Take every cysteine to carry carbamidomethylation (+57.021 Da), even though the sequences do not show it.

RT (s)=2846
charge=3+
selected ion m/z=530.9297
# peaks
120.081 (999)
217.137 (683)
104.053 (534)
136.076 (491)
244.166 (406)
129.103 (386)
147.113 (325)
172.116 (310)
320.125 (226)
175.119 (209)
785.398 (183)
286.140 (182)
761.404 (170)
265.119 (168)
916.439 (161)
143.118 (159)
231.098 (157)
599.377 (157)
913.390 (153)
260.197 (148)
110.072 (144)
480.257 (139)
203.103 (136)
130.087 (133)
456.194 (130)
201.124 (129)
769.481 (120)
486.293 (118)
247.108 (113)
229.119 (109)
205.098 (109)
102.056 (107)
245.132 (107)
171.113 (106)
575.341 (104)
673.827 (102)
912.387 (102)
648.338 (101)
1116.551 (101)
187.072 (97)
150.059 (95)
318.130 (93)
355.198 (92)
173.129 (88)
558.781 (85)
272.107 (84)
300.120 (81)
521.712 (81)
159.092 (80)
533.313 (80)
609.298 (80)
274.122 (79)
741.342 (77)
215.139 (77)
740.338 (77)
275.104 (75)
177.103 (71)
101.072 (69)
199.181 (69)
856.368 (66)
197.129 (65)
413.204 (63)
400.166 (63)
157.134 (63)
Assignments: 102.056: imm(E) | 104.053: imm(M) | 110.072: imm(H) | 129.103: y1-18 | 130.087: y1-17 | 147.113: y1 | 217.137: a2 | 245.132: b2 | 260.197: y2 | 300.120: int. TES-18 | 318.130: int. TES | 533.313: y4 | 558.781: y9^2+ | 648.338: y5 | 673.827: y11^2+ | 785.398: y6 | 916.439: y7 | 1116.551: y9
Top candidate: MLTESIMHDCIIK, secure
Molecular formula: C67H115N17O21S3
Calculated monoisotopic mass: 1589.7616 Da
Error: +3.6 ppm
Share of listed intensity explained: 34%
Backbone bonds with an ion: 8 of 12
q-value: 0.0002
From protein: Eukaryotic translation initiation factor 4 gamma 2 (LOC116289948, A0A6P8HAW6)
Residues: 919-931
Observed mass: 1589.767 Da

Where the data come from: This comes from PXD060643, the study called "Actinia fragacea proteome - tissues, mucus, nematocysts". The sample was taken from Actinia fragacea. Experimental condition: extract: SDT buffer protein extract, trypsin digest. Digestion: trypsin. The spectra come from Q Exactive HF, and fragmentation was by HCD.